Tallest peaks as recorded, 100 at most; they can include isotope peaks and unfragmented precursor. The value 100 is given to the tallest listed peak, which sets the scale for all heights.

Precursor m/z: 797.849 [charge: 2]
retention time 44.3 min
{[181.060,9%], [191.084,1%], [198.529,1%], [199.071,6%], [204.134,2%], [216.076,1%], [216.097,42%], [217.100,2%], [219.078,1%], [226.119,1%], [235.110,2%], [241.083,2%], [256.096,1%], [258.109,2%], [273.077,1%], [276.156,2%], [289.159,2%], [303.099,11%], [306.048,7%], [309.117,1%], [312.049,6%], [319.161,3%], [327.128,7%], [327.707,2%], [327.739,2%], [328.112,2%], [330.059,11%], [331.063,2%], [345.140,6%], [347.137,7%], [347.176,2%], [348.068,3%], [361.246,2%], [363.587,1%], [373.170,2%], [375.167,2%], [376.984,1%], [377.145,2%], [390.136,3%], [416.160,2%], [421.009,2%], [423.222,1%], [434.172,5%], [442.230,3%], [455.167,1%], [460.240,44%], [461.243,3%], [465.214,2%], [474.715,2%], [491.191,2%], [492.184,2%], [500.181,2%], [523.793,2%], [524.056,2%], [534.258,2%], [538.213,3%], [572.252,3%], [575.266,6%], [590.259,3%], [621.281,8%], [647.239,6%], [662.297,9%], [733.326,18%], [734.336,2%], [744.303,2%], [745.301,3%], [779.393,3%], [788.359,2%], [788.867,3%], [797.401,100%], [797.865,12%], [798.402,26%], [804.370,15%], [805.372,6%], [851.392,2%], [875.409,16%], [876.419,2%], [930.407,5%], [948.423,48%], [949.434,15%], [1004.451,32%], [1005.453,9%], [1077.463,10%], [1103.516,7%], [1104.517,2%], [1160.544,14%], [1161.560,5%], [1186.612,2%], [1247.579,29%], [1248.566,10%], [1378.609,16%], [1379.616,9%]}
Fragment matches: y2 +EK at 276.156, y4 +PS at 460.240, y5 +D at 575.266, y6 +S at 662.297, y8 +AA at 804.370, y9 +A at 875.409, y10 +E at 1004.451, y11 +V at 1103.516, y12 +G at 1160.544, y13 +S at 1247.579, y14 +M at 1378.609, b2 +SQ at 216.097, b3 +M at 347.137, b4 +S at 434.172, b5 +G at 491.191, b6 +V at 590.259, y4-H2O at 442.230, b2-NH3 at 199.071, b4-H2O at 416.160, b6-H2O at 572.252, MS-CO internal at 191.084, MS internal at 219.078, AASD internal at 345.140, SGVE internal at 373.170, MSGV internal at 375.167, b2 13C at 217.100, y4 13C at 461.243, y8 13C at 805.372, y9 13C at 876.419, y10 13C at 1005.453, y11 13C at 1104.517, y14 13C at 1379.616
ID: SQMSGVEAAASDPSEK at M+1
Assignment confidence: very likely, 90%
Other contenders: none found
Molecular formula: C63H104N18O28S
Calculated monoisotopic mass: 1592.6988 Da
Matched intensity: 44%
Cleavages seen: 11 of 15
Protein: FK506-binding protein 15 (FKBP15, Q5T1M5)
Residues: 871-886
Taxon: Homo sapiens

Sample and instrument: Origin (species): Homo sapiens. Sample conditions: material: cell lysate tryptic digest; method: 1D RP UHPLC-MS/MS, 180 min gradient. Proteins were digested with trypsin. The fragments were produced by HCD.